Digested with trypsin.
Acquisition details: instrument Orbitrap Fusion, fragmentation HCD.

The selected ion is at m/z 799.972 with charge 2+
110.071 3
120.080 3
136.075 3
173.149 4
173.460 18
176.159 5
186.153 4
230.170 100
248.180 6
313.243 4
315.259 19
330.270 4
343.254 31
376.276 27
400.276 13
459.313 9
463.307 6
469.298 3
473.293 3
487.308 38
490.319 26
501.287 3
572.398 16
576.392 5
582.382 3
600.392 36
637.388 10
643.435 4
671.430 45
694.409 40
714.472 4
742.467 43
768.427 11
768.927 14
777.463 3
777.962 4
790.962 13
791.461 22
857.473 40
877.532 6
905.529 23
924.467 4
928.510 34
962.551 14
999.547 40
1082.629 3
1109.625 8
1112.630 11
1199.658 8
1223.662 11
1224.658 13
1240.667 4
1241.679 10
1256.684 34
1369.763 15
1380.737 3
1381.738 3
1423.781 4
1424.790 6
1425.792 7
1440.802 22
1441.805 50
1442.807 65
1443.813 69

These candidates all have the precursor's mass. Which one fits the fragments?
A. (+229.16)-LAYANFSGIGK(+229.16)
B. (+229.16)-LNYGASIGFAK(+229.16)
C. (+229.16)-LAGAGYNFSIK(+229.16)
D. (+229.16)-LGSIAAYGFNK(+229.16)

It is D, (+229.16)-LGSIAAYGFNK(+229.16). Series b and y, matched ions: 4 for A, 4 for B, 5 for C and 20 for D.

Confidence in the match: very high
Fragment matches: whole tag = 230.170, b5 = 671.430, b6 = 742.467, y5 = 857.473, y7 = 999.547, y4 = 694.409, b3 = 487.308, b4 = 600.392, y6 = 928.510, y10 = 1256.684, b1 = 343.254, y1 = 376.276, y2 = 490.319, b7 = 905.529, parent-17^2 = 791.461, a1 = 315.259, a4 = 572.398, b8 = 962.551, b2 = 400.276, parent-18^2 = 790.962, b10+i = 1224.658, y8 = 1112.630, b10 = 1223.662, y3 = 637.388, a3 = 459.313, y9 = 1199.658, b9 = 1109.625, a7 = 877.532, a5 = 643.435, a6 = 714.472, imm. F = 120.080, y2-17 = 473.293, b3-18 = 469.298, b4-18 = 582.382, imm. Y = 136.075